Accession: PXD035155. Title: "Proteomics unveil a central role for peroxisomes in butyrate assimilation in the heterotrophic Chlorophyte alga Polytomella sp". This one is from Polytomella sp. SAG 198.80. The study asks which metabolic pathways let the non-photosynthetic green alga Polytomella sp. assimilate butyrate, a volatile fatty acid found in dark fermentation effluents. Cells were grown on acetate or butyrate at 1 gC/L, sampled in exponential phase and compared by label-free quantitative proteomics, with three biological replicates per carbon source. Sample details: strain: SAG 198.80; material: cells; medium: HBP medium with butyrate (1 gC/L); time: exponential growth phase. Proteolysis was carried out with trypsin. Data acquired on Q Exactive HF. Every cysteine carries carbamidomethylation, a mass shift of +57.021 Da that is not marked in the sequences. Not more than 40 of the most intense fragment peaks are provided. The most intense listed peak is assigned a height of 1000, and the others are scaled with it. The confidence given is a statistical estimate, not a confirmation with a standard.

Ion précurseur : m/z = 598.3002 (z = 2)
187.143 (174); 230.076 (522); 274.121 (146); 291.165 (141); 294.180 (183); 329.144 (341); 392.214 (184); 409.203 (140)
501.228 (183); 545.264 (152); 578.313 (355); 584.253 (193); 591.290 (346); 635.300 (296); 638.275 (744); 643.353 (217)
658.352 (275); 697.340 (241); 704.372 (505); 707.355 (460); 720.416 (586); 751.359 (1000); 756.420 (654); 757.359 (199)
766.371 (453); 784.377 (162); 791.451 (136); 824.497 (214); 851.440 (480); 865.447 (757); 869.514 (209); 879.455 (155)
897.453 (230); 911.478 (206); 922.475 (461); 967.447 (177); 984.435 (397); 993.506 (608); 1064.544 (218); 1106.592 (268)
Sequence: MAAAFLCNAVK [confident]
Elemental formula: C52H86N14O14S2 | Mass error: -2.6 ppm | Bond coverage: 6 of 10 | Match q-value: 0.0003 | From protein: RNA helicase (PPAR00522_LOCUS9962, A0A7S0YFI4) | Location: 366-376 | Residues the ladder does not order: C7-K11
Ions assigned:
y(9): 993.506
y(6): 704.372
y(7): 851.440
y(8): 922.475
y(5): 591.290
y(10): 1064.544
b(3): 274.121